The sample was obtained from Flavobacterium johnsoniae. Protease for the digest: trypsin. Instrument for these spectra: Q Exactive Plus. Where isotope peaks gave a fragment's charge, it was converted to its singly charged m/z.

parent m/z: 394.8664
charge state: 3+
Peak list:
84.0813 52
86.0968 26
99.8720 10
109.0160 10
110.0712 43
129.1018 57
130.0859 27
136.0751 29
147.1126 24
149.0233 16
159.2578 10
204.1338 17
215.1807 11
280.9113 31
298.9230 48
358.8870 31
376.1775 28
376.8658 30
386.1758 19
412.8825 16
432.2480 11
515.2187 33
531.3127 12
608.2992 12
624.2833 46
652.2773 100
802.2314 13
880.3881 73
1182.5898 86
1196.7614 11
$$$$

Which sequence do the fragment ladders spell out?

Precursor (3+) at m/z 394.8664: neutral mass 1181.577 Da.

y series, reading in from the C-terminus, initial value water plus a proton (19.018):
y1 147.1126: +128.0948 = K
y2 204.1338: +57.0212 = G
y4 432.2480: +228.1142 = tentatively D + L/I, or E + V, order unknown
y5 531.3127: +99.0647 = V
Last y ion to whole peptide (MH+): 651.27 = an open gap

In the b series, reading runs from the N-terminus and begins at a proton (1.007):
b(n) 386.1758: +385.1685 = an open gap
b(n) 515.2187: +129.0429 = E
b(n) 652.2773: +137.0586 = H
b(n) 880.3881: +228.1108 = tentatively D + L/I, or E + V, or M + P, order unknown
MH+ less water exceeds the last b ion by 284.19, corresponding to tentatively K + R, order unknown

The complement of y 432.2480 lies 129.04 from b 880.3881: E
The complement of y 204.1338 lies 99.07 from b 880.3881: V

These steps get as far as (385.1685 Da)EHVEVGK, leaving the gaps open.

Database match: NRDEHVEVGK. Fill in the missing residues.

- NRD: calculated 385.171, observed 385.1685
Whole peptide: calculated 1181.579 Da, measured 1181.577.

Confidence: confident
Peak labels: {"b5": 652.2773, "parent": 1182.5898, "b7": 880.3881, "y1-H2O": 129.1018, "imm. K-NH3": 84.0813, "a5": 624.2833, "imm. H": 110.0712, "b4": 515.2187, "b6(2+)": 376.1775, "y1-NH3": 130.0859, "y1": 147.1126, "b3": 386.1758, "y2": 204.1338, "y5": 531.3127, "y4": 432.2480}